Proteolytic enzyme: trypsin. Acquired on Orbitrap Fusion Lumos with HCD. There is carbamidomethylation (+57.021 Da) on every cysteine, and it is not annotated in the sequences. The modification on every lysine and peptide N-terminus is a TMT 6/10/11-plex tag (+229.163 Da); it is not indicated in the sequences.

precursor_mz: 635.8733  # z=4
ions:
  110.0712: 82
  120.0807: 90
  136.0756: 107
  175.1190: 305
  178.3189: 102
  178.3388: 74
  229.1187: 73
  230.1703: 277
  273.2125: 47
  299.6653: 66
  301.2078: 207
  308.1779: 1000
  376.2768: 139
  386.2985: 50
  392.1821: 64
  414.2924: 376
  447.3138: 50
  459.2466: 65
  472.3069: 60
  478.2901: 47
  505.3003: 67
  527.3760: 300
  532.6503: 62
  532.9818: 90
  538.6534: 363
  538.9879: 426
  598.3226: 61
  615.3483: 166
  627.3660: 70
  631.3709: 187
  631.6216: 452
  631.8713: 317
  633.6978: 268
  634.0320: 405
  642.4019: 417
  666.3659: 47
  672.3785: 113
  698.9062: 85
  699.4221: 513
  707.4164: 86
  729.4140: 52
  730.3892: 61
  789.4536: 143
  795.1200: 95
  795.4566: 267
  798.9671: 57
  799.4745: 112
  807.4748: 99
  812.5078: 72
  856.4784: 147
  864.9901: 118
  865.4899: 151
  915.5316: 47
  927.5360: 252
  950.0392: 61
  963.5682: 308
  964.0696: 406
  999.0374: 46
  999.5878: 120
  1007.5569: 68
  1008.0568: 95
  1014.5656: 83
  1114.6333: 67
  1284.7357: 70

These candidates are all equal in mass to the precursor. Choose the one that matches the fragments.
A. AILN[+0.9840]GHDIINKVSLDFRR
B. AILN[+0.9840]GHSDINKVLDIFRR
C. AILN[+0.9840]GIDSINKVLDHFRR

Candidate C.

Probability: 99%
Peak identities: 110.0712 is immonium H, 120.0807 is immonium F, 175.1190 is y1, 229.1187 is internal LN[+0.9840], 230.1703 is cleaved tag, 273.2125 is a1, 299.6653 is y4-NH3²⁺, 301.2078 is b1, 308.1779 is y4²⁺, 386.2985 is a2, 414.2924 is b2, 472.3069 is internal NK, 478.2901 is y3, 527.3760 is b3, 538.6534 is y11³⁺, 538.9879 is y11³⁺ M+1, 598.3226 is y4-NH3, 615.3483 is y4, 631.3709 is parent-H2O⁴⁺, 631.6216 is parent-NH3⁴⁺, 631.8713 is parent-NH3⁴⁺ M+1, 633.6978 is y14³⁺, 634.0320 is y14³⁺ M+1, 642.4019 is b4, 698.9062 is y9-NH3²⁺, 699.4221 is b5, 707.4164 is y9²⁺, 789.4536 is b17³⁺, 798.9671 is y11-NH3²⁺, 807.4748 is y11²⁺, 812.5078 is b6, 856.4784 is y12-NH3²⁺, 864.9901 is y12²⁺, 865.4899 is y12²⁺ M+1, 927.5360 is b7, 950.0392 is y14²⁺, 963.5682 is b14²⁺, 964.0696 is b14²⁺ M+1, 999.0374 is y15-NH3²⁺, 1007.5569 is y15²⁺, 1008.0568 is y15²⁺ M+1, 1014.5656 is b8